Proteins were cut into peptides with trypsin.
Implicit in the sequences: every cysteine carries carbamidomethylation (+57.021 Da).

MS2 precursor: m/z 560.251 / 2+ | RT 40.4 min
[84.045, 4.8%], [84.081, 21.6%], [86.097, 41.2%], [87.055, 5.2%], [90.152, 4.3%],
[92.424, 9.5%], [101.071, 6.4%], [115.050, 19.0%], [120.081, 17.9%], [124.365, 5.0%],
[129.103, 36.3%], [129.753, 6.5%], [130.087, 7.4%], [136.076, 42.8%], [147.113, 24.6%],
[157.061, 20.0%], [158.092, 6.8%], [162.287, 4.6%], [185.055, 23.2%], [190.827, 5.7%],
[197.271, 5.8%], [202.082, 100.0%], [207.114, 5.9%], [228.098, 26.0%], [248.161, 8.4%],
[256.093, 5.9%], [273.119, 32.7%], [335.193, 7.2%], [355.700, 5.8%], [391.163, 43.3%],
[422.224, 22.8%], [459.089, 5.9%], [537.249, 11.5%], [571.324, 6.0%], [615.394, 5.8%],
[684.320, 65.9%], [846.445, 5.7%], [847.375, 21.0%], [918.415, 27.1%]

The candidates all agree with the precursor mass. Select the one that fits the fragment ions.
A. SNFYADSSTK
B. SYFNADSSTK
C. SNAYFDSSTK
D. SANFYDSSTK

C. Compare the matched b and y ions: 7 for A, 5 for B, 10 for C and 7 for D.

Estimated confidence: 99%
Marked peaks:
147.113: y1
248.161: y2
335.193: y3
422.224: y4
537.249: y5
684.320: y6
847.375: y7
918.415: y8
202.082: b2
273.119: b3
129.103: y1-H2O
130.087: y1-NH3
185.055: b2-NH3
256.093: b3-NH3
84.081: imm K-NH3
87.055: imm N
120.081: imm F
136.076: imm Y